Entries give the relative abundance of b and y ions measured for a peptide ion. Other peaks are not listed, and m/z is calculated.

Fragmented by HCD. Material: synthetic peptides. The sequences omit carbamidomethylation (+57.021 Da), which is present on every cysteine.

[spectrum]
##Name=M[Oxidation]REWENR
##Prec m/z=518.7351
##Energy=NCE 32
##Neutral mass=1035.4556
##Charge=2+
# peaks
175.119 | 46.1 <y1>
289.162 | 100.0 <y2>
418.204 | 15.4 <y3>
433.186 | 5.1 <b3>
604.284 | 15.4 <y4>
619.266 | 15.4 <b4>
733.326 | 17.9 <y5>
748.308 | 56.4 <b5>
862.351 | 17.9 <b6>

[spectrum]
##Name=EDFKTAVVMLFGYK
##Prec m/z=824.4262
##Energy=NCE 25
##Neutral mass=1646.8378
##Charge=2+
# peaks
245.077 | 25.0 <b2>
367.198 | 25.0 <y3>
514.266 | 12.5 <y4>
628.857 | 25.0 <y11++>
702.391 | 87.5 <y12++>
758.391 | 25.0 <y6>
857.459 | 37.5 <y7>
956.527 | 25.0 <y8>
1027.564 | 37.5 <y9>
1128.612 | 100.0 <y10>
1256.707 | 12.5 <y11>

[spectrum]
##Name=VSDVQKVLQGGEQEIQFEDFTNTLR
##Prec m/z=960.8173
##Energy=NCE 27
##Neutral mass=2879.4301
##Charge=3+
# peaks
175.119 | 17.0 <y1>
187.108 | 9.0 <b2>
288.203 | 8.0 <y2>
302.135 | 23.0 <b3>
389.251 | 11.0 <y3>
401.203 | 12.0 <b4>
503.294 | 21.0 <y4>
529.262 | 18.0 <b5>
556.309 | 2.0 <b11++>
604.341 | 32.0 <y5>
620.830 | 6.0 <b12++>
635.807 | 3.0 <y10++>
657.357 | 16.0 <b6>
684.859 | 12.0 <b13++>
692.349 | 3.0 <y11++>
749.381 | 44.0 <b14++>
751.410 | 38.0 <y6>
756.425 | 37.0 <b7>
805.923 | 6.0 <b15++>
820.899 | 3.0 <y13++>
866.437 | 54.0 <y7>
869.509 | 37.0 <b8>
869.952 | 7.0 <b16++>
943.486 | 4.0 <b17++>
995.479 | 75.0 <y8>
997.568 | 37.0 <b9>
1006.471 | 3.0 <y17++>
1008.008 | 1.0 <b18++>
1054.589 | 6.0 <b10>
1063.013 | 2.0 <y18++>
1111.611 | 4.0 <b11>
1142.548 | 100.0 <y9>
1240.653 | 17.0 <b12>
1270.606 | 77.0 <y10>
1347.672 | 1.0 <y23++>
1368.712 | 4.0 <b13>
1383.690 | 26.0 <y11>
1497.754 | 10.0 <b14>
1512.733 | 9.0 <y12>
1610.838 | 7.0 <b15>
1640.792 | 2.0 <y13>
1738.897 | 2.0 <b16>
1883.877 | 1.0 <y16>

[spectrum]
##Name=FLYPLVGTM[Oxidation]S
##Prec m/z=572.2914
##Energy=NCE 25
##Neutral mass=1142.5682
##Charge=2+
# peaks
106.050 | 7.0 <y1>
253.085 | 36.0 <y2>
261.160 | 100.0 <b2>
354.133 | 8.0 <y3>
411.154 | 43.0 <y4>
424.223 | 28.0 <b3>
510.223 | 23.0 <y5>
521.276 | 4.0 <b4>
623.307 | 3.0 <y6>
634.360 | 13.0 <b5>
720.360 | 72.0 <y7>
733.428 | 41.0 <b6>
790.450 | 7.0 <b7>
891.497 | 8.0 <b8>
1038.533 | 3.0 <b9>

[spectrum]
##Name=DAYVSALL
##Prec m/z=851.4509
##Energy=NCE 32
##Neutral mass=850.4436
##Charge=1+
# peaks
187.071 | 11.0 <b2>
245.186 | 12.0 <y2>
350.135 | 100.0 <b3>
449.203 | 23.0 <b4>
536.235 | 9.0 <b5>
607.272 | 14.0 <b6>
720.356 | 3.0 <b7>

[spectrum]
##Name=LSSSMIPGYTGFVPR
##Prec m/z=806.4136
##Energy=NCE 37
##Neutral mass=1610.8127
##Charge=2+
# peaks
175.119 | 3.0 <y1>
201.123 | 5.0 <b2>
272.172 | 8.0 <y2>
371.240 | 1.0 <y3>
375.187 | 2.0 <b4>
497.261 | 2.0 <y9++>
506.228 | 3.0 <b5>
575.330 | 3.0 <y5>
676.378 | 3.0 <y6>
839.441 | 2.0 <y7>
896.462 | 6.0 <y8>
993.515 | 100.0 <y9>
1106.599 | 8.0 <y10>
1237.640 | 2.0 <y11>
1324.672 | 2.0 <y12>
1411.704 | 2.0 <y13>

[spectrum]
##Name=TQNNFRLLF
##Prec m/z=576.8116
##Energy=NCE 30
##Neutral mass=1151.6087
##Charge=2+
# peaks
166.086 | 18.0 <y1>
230.114 | 52.0 <b2>
279.170 | 10.0 <y2>
344.156 | 3.0 <b3>
381.188 | 14.0 <b6++>
437.730 | 18.0 <b7++>
458.199 | 2.0 <b4>
494.272 | 3.0 <b8++>
526.288 | 3.0 <y8++>
548.355 | 10.0 <y4>
695.424 | 14.0 <y5>
761.369 | 9.0 <b6>
809.467 | 17.0 <y6>
874.453 | 17.0 <b7>
923.510 | 100.0 <y7>
987.537 | 7.0 <b8>